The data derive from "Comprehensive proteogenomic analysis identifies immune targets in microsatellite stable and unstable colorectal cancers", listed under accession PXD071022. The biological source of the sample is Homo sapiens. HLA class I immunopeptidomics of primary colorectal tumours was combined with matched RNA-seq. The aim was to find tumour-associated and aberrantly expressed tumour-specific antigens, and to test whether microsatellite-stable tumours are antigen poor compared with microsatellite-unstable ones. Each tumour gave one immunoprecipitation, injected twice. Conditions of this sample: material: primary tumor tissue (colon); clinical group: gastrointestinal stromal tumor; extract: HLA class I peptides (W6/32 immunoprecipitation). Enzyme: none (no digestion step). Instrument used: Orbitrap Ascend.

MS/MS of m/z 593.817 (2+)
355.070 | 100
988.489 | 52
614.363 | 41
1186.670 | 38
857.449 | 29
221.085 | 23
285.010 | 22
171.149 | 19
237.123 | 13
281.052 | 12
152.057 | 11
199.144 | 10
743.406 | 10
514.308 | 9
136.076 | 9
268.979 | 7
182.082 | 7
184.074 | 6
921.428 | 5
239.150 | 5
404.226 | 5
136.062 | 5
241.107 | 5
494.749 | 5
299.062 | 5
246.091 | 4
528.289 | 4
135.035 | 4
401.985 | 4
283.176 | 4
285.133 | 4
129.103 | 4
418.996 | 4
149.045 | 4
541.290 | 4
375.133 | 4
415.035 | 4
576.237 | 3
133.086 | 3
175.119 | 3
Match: VVMNEPITQR (very strong)
PTMs: none; Formula: C50H87N15O16S; Monoisotopic mass: 1185.6176 Da; Share of listed intensity explained: 35%; Bonds covered: 6 of 9; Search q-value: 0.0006; Protein match: FRAS1-related extracellular matrix protein 1 (FREM1, Q5H8C1); Observed mass: 1185.619 Da; Order not fixed by the main ion series: P6-I7, T8-Q9
Ion assignments:
m/z 171.15: a2
m/z 175.12: y1
m/z 199.14: b2
m/z 375.13: MNE internal
m/z 404.23: y3
m/z 494.75: y8(2+)
m/z 614.36: y5
m/z 743.41: y6
m/z 857.45: y7
m/z 988.49: y8